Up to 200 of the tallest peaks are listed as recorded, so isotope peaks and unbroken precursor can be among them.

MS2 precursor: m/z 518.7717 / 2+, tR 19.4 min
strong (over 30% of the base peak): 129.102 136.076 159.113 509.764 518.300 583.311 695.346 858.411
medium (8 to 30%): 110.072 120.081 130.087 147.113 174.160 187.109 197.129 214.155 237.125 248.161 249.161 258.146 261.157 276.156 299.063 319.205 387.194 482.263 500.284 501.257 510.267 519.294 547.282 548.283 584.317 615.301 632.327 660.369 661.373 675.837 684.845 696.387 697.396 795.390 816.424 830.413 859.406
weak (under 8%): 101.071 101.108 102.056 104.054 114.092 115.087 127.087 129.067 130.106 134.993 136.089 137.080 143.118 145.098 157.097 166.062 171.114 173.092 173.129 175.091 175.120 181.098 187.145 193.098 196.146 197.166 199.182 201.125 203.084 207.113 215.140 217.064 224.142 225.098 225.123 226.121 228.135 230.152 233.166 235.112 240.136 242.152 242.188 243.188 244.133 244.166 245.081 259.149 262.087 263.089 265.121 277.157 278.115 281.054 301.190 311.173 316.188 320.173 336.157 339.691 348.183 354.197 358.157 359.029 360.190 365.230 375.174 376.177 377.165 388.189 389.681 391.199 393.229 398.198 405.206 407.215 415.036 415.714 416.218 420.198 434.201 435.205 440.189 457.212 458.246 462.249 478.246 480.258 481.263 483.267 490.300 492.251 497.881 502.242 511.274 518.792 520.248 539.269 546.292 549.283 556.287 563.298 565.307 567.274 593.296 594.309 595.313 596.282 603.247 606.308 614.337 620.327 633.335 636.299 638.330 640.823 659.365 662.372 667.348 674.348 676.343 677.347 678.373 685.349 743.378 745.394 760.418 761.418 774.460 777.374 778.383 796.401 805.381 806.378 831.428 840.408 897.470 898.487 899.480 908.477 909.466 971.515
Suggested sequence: QLYNLEEK (secure)
Chemical formula: C46H73N11O16 | Calculated monoisotopic mass: 1035.5237 Da | Matched intensity: 30% | Backbone bonds with an ion: 5 of 7 | Order taken from the database: N4-E6
Peak labels: 101.071 = a1; 101.108 = imm K; 102.056 = imm E; 129.102 = y1-H2O; 130.087 = y1-NH3; 130.106 = y1-H2O M+1; 136.076 = imm Y; 137.080 = imm Y M+1; 147.113 = y1; 214.155 = a2; 224.142 = b2-H2O; 225.123 = b2-NH3; 242.152 = b2; 258.146 = y2-H2O; 259.149 = y2-H2O M+1; 276.156 = y2; 277.157 = y2 M+1; 388.189 = b3-NH3; 391.199 = internal LYN; 398.198 = y6(2+); 501.257 = y4-NH3; 509.764 = precursor-H2O(2+); 510.267 = precursor-H2O(2+) M+1; 614.337 = b5-H2O; 615.301 = y5-NH3; 632.327 = y5; 633.335 = y5 M+1; 743.378 = b6-H2O; 777.374 = y6-H2O; 778.383 = y6-H2O M+1; 795.390 = y6; 908.477 = y7
Likely co-fragmented peptide: GVVHSTGGYLTYATK/3 at m/z 518.60, with 157.097 = b2; 248.161 = y2; 393.229 = b4; 480.258 = b5; 482.263 = y4; 583.311 = y5; 638.330 = b7; 695.346 = b8; 858.411 = b9

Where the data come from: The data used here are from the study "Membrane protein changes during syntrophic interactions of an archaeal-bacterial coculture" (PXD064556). Organisms in this study: Nitratidesulfovibrio vulgaris str. Hildenborough and Methanococcus maripaludis S2. Sample details: treatment: monoculture; material: whole cells; medium: CCMA medium, anaerobic, 37 °C; time: stationary phase. The peptides come from proteins digested with trypsin. MS2 spectra: HCD, acquired on Orbitrap Exploris 480.